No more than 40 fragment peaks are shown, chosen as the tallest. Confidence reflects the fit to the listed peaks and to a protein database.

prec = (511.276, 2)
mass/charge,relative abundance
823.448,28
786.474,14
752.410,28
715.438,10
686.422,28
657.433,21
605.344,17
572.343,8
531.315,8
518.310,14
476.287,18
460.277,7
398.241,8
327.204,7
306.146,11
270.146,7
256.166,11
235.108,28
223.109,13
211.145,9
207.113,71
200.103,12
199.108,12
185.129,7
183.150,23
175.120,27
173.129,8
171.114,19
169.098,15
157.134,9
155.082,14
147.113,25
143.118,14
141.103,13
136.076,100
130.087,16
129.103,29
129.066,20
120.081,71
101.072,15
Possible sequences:
- TPAFSPFVR 99%
Modifications: none
Theoretical neutral mass: 1020.5393 Da
Explained intensity: 29%
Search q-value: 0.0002
From protein: Retinoic acid-induced protein 1 (RAI1, Q7Z5J4)
Measured neutral mass: 1020.537 Da
What each peak is: y1 (175.120); y4 (518.310); y5 (605.344); y6 (752.410); y7 (823.448); b2 (199.108); b3 (270.146); a2 (171.114); internal AFS (306.146); immonium F (120.081)

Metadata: Taxon: Homo sapiens. Sample details: strain: HCT116 RAD21-mAID-mClover OsTIR1; material: chromatin-bound protein immunoprecipitate. Digested with trypsin. Recorded on Q Exactive. Note that fragments of known charge are reported as if singly charged.